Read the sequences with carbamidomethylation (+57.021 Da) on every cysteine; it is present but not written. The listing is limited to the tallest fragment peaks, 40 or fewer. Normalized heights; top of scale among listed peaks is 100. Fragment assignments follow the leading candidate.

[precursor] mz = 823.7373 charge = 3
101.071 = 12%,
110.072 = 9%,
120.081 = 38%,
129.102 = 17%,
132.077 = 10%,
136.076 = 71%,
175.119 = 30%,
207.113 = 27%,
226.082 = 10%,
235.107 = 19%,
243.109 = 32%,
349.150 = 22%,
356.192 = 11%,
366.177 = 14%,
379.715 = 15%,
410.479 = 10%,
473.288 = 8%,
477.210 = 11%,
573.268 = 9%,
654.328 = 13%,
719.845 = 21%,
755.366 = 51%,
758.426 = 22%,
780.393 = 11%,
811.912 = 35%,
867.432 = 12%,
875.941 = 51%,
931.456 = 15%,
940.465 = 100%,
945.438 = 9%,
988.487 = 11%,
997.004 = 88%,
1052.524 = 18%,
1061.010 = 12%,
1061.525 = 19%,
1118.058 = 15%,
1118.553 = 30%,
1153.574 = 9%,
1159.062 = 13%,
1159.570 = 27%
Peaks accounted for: y1 +R 175.119 | y4 +ANI 473.288 | y6 +RE 758.426 | y6^2 379.715 | y11^2 654.328 | y12^2 +M 719.845 | y13^2 +A 755.366 | y14^2 +L 811.912 | y15^2 +Q 875.941 | y16^2 +E 940.465 | y17^2 +L 997.004 | y19^2 +NQ 1118.058 | y20^2 +A 1153.574 | b2 +YA 235.107 | b3 +N 349.150 | b4 +Q 477.210 | y10-NH3 1159.570 | y15-NH3^2 867.432 | y16-H2O^2 931.456 | y17-NH3^2 988.487 | y18-NH3^2 1052.524 | b5-NH3 573.268 | a2 207.113 | int NQ 243.109 | int NQL 356.192 | immonium Q 101.071 | immonium F 120.081 | immonium Y 136.076 | y19^2 iso1 1118.553
Likeliest peptide: YANQLEQLAMMGFVDREANIR 99%
Calculated mass: 2468.1940 Da | Precursor mass error: -1.6 ppm | Cleavages seen: 13 of 20 | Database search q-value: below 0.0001 | Neutral mass: 2468.190 Da

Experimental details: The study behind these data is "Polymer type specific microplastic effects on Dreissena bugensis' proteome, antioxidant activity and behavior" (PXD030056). The sample analysed here came from Dreissena rostriformis bugensis. Conditions of this sample: material: digestive gland. The enzyme used for digestion was trypsin. Spectra were acquired on Q Exactive HF-X.